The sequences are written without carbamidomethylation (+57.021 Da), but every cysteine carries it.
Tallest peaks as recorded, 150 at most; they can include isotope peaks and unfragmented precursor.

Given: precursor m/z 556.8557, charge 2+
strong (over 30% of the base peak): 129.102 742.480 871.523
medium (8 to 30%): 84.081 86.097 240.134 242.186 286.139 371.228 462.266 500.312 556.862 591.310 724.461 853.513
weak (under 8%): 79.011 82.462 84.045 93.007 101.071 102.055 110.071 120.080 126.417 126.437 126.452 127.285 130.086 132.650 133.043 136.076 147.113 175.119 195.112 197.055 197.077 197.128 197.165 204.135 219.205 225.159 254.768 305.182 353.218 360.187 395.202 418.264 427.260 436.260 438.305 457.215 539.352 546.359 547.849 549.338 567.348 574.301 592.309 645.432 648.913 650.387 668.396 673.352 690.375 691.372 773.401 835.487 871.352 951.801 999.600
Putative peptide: IKEPVKLTGK [99%]
Mods: none | Elemental formula: C51H93N13O14 | Theoretical neutral mass: 1111.6965 Da | Mass error: +0.3 ppm | Matched intensity: 74% | Bonds covered: 9 of 9 | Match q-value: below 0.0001 | Organism: Sordaria macrospora | Measured neutral mass: 1111.697 Da | Order not fixed by the main ion series: none
Fragment assignments:
ion	m/z
y1	147.11
y2	204.14
y3	305.18
y4	418.26
y5	546.36
y6	645.43
y7	742.48
y8	871.52
y8(2+)	436.26
y9(2+)	500.31
b2	242.19
b3	371.23
b5	567.35
y1-18	129.10
y1-17	130.09
y8-18	853.51
y8-18(2+)	427.26
b2-17	225.16
b3-18	353.22
b5-18	549.34
a5	539.35
prec-18(2+)	547.85
int(PV)	197.13
int(PVKL)	438.31
imm. E-18	84.05
imm. K-17	84.08
imm. L/I	86.10
imm. E	102.06

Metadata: Taxonomy: Sordaria macrospora. Conditions of this sample: strain: R19027 (wild type); genotype: wild type; genome: PRJNA391581; material: mycelium; time: 7 days; medium: BMM liquid medium; method: trypsin digestion, pH 8. Digest: trypsin.